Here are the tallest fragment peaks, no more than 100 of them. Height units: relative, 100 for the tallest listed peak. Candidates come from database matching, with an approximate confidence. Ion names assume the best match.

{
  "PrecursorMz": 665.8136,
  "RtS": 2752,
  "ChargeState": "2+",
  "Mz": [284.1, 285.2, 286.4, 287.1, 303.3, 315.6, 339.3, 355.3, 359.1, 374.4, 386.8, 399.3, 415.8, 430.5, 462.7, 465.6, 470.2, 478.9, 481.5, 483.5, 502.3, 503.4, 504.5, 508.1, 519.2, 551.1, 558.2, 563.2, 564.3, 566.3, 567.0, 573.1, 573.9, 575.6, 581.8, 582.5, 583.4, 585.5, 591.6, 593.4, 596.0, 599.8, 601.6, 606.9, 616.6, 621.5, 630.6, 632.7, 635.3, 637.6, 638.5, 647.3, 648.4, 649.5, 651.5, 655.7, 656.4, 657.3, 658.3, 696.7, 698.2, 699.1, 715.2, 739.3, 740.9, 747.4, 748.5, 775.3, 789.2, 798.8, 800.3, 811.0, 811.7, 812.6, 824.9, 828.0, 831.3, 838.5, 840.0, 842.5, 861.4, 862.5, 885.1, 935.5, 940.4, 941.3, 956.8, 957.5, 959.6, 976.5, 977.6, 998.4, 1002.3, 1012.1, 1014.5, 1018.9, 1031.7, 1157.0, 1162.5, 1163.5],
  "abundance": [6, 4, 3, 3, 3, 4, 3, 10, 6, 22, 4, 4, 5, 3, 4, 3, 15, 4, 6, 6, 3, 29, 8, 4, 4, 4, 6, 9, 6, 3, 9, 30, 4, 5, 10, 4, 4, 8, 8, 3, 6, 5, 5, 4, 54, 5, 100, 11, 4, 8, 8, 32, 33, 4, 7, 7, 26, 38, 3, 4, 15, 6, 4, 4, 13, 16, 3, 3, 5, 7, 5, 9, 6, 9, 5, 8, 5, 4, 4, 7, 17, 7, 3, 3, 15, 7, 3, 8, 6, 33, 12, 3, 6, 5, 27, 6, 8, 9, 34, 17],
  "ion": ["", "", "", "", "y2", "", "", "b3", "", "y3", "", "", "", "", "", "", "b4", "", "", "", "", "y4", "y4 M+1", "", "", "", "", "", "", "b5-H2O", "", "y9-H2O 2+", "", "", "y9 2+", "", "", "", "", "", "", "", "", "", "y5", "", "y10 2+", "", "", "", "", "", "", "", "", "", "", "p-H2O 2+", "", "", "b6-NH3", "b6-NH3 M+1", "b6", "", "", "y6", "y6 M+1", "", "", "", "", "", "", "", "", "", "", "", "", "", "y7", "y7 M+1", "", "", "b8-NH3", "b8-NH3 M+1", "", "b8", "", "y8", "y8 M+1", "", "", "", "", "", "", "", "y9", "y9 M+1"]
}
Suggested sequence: APWDNMLEAQR (confident)
Calculated mass: 1329.6136 Da
Error: -0.7 ppm
Bond coverage: 9 of 10
Neutral mass: 1329.613 Da
Order not shown by the fragments: Q10-R11

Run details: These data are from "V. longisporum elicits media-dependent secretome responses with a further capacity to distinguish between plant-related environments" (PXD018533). The analysed material came from Verticillium longisporum. The sample: strain: Vl43; material: culture supernatant (exoproteome); medium: simulated xylem medium; time: 4 days in test medium after 4 days pre-culture. Digested with trypsin. The instrument in this experiment was LTQ Orbitrap Velos; ions were fragmented by CID. Fragments were measured at unit resolution, so match them within 0.5 m/z.